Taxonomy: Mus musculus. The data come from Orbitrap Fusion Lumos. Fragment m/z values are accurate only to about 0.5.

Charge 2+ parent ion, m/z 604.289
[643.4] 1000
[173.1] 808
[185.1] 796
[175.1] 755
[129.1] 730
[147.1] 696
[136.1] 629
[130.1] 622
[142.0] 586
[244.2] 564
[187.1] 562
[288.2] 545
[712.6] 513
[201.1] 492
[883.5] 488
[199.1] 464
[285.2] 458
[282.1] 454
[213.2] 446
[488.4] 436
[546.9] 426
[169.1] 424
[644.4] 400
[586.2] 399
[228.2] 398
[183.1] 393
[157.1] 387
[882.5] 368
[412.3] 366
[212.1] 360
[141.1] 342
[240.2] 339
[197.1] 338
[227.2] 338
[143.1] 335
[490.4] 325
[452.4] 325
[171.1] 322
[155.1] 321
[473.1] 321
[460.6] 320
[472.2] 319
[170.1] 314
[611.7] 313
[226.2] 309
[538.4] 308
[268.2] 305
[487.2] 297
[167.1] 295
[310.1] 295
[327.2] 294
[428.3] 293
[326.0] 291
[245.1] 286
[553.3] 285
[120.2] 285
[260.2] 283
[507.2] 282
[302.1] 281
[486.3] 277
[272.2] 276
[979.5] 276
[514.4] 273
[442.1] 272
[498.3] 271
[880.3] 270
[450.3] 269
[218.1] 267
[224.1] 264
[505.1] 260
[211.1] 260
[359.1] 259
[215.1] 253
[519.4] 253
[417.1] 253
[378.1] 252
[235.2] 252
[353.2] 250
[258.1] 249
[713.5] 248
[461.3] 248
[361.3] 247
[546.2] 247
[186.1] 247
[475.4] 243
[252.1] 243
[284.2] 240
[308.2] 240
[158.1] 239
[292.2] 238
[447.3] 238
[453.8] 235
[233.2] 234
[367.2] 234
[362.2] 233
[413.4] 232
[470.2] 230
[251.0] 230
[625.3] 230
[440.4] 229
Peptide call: INGLS(ph)PEEIR, 99%
Elemental formula: C48H83N14O20P
Calculated mass: 1206.5646 Da
Cleavages seen: 6 of 9
From protein: Katanin p60 ATPase-containing subunit A-like 1 (Katnal1, Q8K0T4)
Residues: 434-443
Neutral mass: 1206.563 Da
Interpreted peaks: 157.1 = y1-H2O, 175.1 = y1, 211.1 = b2-NH3, 228.2 = b2, 268.2 = b3-NH3, 285.2 = b3, 288.2 = y2, 546.2 = y4, 643.4 = y5, 644.4 = y5 13C, 882.5 = y8-H3PO4